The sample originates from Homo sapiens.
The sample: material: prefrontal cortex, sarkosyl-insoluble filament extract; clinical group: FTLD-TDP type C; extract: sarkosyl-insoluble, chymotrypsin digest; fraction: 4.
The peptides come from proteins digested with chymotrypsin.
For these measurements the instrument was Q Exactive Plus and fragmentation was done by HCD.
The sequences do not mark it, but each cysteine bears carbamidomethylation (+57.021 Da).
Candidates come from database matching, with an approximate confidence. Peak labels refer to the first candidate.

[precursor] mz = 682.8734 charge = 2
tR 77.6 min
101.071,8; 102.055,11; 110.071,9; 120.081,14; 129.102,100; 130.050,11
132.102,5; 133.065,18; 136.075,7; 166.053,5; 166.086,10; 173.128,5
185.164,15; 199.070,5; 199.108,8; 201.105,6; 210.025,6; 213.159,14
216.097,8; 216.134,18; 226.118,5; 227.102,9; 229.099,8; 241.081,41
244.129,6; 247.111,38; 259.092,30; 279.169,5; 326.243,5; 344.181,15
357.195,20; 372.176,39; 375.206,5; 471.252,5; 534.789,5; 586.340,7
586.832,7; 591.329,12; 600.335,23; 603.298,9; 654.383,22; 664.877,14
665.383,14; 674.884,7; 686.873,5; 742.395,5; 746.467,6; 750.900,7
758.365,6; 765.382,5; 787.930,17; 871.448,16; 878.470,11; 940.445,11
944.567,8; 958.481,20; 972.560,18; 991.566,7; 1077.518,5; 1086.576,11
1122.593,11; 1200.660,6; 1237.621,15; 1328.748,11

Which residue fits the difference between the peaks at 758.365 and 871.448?
Gap 113.083: leucine or isoleucine (L/I), residue mass 113.084.

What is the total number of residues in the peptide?
Its length is 13 residues.

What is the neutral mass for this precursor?
From (m/z − 1.00728) × 2 we get 1363.732 Da.

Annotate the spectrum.
- Imm-F, 120.08
- y1+, 166.09
- y2+, 279.17
- b5+, 471.25
- b11-H2O++, 534.79
- b12-H2O++, 591.33
- b12++, 600.34
- b8+, 758.37
- b9+, 871.45
- b10+, 958.48
- b11+, 1086.58

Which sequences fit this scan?
  KGVDAQ[Deamidated]GTLSKIF (95%)